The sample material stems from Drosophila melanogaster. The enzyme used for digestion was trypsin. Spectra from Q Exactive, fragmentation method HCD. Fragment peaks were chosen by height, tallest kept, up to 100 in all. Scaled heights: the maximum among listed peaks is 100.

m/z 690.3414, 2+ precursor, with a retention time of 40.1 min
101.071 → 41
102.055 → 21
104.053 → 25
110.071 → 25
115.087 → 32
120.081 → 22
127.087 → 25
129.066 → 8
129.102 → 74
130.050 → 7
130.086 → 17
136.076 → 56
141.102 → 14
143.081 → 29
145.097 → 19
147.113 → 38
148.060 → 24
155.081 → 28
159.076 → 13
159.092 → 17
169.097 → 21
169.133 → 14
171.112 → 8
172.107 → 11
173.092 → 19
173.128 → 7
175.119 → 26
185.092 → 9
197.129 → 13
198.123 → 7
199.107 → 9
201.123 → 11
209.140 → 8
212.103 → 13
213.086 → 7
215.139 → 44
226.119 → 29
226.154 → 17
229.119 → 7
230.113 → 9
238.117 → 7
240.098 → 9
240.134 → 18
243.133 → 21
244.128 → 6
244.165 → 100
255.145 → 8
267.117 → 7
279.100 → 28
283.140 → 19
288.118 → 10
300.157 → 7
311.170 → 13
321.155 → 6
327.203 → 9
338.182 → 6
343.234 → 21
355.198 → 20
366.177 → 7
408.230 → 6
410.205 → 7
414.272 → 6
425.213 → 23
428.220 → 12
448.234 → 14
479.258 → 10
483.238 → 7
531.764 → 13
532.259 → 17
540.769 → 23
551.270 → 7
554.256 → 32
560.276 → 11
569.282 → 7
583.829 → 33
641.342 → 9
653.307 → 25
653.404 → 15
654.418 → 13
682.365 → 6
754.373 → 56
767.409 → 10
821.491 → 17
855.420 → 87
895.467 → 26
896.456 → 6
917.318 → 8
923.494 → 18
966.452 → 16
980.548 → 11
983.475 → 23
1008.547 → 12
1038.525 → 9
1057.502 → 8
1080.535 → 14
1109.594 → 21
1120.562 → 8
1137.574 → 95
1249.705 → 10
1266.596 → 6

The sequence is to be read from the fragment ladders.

The 2+ precursor ion, m/z 690.3414, has neutral mass 1378.668 Da.

Start at 19.018 (water plus a proton) and follow the y series from the C-terminus:
y1 175.119: +156.101 = R
y2 338.182: +163.063 = Y
y3 425.213: +87.031 = S
y4 554.256: +129.043 = E
y6 754.373: +200.117 = a gap that fits L/I + S, or T + V (order open)
y7 855.420: +101.047 = T
y8 983.475: +128.055 = Q
y9 1080.535: +97.060 = P
y(n) 1266.596: +186.061 = a gap that fits W, or A + D, or E + G (order open)
Gap from the last y ion to MH+: 113.08 = L/I

b ions read from the N-terminal end; the starting point is a proton (1.007):
b2 243.133: +242.126 = a gap that fits E + L/I, or K + N (order open)
b3 300.157: +57.024 = G

The complement of y 1266.596 lies 129.05 from b 243.133: E

Result: LEGPQT[200.117 Da]ESYR, incomplete where a mass is shown. Any L could be I.

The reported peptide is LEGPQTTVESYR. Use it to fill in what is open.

- TV: calculated 200.116, observed 200.117
Calculated mass 1378.673 Da; observed 1378.668 Da.

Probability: 99%
Peaks accounted for: Q immonium = 101.071, E immonium = 102.055, Y immonium = 136.076, y1 = 175.119, a2 = 215.139, b2 = 243.133, int GPQ = 283.140, b3 = 300.157, y2-NH3 = 321.155, y2 = 338.182, y3 = 425.213, y7++ = 428.220, y8-H2O++ = 483.238, y9-H2O++ = 531.764, y9-NH3++ = 532.259, y9++ = 540.769, y4 = 554.256, y10-H2O++ = 560.276, y10++ = 569.282, y6 = 754.373, y7 = 855.420, y8-NH3 = 966.452, y8 = 983.475, y9 = 1080.535, y11 = 1266.596